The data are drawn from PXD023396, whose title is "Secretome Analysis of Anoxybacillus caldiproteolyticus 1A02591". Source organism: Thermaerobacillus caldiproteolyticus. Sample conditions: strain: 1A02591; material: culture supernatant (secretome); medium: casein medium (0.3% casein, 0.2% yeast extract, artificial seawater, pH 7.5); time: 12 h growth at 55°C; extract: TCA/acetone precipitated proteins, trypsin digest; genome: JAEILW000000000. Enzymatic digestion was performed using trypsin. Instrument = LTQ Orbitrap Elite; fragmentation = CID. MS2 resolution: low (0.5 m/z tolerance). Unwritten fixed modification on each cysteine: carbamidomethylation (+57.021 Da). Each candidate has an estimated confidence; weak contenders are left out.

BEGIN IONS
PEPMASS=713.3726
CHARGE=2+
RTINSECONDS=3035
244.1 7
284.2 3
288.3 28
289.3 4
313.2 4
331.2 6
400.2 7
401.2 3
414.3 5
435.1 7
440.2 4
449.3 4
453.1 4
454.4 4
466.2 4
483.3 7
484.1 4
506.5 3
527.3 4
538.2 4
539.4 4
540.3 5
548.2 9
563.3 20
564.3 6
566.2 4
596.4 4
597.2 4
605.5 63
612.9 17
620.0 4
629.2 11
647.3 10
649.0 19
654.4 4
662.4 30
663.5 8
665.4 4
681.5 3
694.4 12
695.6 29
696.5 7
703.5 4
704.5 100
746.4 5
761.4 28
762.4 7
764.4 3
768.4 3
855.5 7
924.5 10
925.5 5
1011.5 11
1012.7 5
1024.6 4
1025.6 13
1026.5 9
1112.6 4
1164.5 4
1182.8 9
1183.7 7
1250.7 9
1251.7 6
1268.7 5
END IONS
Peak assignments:
- y2, 244.1
- y3, 400.2
- y4, 563.3
- y4 M+1, 564.3
- y10++, 605.5
- b6-H2O, 647.3
- y11++, 649.0
- y5, 662.4
- y5 M+1, 663.5
- b6, 665.4
- p-H2O++, 704.5
- b7-H2O, 746.4
- y6, 761.4
- y6 M+1, 762.4
- b7, 764.4
- y7, 924.5
- y7 M+1, 925.5
- y8, 1011.5
- y9, 1112.6
- b10-H2O, 1164.5
Candidates, best first:
  ESPTSYVVYRPK - 0.99
Modified residues: none
Chemical formula: C65H100N16O20
Monoisotopic mass: 1424.7300 Da
Mass error: +0.5 ppm
Share of listed intensity explained: 54%
Protein match: 6-carboxy-5,6,7,8-tetrahydropterin synthase (HNR31_001006, A0A7W0BX64)
Taxon: Thermaerobacillus caldiproteolyticus
Precursor neutral mass: 1424.731 Da